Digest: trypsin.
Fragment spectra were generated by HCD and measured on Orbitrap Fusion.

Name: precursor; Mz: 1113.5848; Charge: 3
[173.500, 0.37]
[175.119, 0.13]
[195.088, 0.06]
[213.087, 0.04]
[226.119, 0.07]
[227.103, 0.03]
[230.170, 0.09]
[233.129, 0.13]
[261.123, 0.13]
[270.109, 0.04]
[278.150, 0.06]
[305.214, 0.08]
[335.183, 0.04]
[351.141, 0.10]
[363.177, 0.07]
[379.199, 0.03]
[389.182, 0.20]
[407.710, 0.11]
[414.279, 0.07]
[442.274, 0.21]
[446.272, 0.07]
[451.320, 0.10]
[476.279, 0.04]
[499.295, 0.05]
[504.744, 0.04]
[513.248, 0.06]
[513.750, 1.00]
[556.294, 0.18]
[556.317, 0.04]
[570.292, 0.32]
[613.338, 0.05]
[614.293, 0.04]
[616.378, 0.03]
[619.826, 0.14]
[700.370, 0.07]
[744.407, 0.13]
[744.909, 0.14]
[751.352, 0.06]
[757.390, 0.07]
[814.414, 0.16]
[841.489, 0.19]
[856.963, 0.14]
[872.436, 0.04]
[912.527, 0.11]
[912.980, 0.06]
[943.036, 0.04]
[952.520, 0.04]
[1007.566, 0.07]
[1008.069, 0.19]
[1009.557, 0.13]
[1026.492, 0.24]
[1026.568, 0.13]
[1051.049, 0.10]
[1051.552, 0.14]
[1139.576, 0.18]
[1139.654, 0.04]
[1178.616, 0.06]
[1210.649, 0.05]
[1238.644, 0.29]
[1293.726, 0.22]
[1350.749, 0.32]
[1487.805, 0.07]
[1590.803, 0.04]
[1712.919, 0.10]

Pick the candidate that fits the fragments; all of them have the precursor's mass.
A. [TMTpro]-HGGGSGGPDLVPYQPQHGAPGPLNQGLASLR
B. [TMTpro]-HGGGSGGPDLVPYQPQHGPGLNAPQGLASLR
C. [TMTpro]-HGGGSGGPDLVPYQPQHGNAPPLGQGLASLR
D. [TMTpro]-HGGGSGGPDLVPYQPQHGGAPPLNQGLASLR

The answer is B. The b and y ion matches total 25 for A, 29 for B, 25 for C and 25 for D.

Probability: 0.99
Fragment ions: 175.119 = y1, 195.088 = internal HG, 213.087 = internal PD, 226.119 = internal QP, 233.129 = internal PY-CO, 261.123 = internal PY, 270.109 = internal GPD, 305.214 = tag ion, 363.177 = internal PQH, 379.199 = b6²⁺, 389.182 = internal PYQ, 407.710 = b7²⁺, 414.279 = a1, 442.274 = b1, 446.272 = y4, 499.295 = b2, 504.744 = b9-H2O²⁺, 513.750 = b9²⁺, 556.317 = b3, 570.292 = b10²⁺, 613.338 = b4, 614.293 = internal PYQPQ, 616.378 = y6, 619.826 = b11²⁺, 700.370 = b5, 744.407 = y15²⁺, 744.909 = y15²⁺ M+1, 751.352 = internal PYQPQH, 757.390 = b6, 814.414 = b7, 841.489 = y8, 856.963 = y17²⁺, 912.527 = y9, 1026.492 = b9, 1026.568 = y10, 1051.049 = y20²⁺, 1051.552 = y20²⁺ M+1, 1139.576 = b10, 1139.654 = y11, 1210.649 = a11, 1238.644 = b11, 1293.726 = y13, 1350.749 = y14, 1487.805 = y15, 1712.919 = y17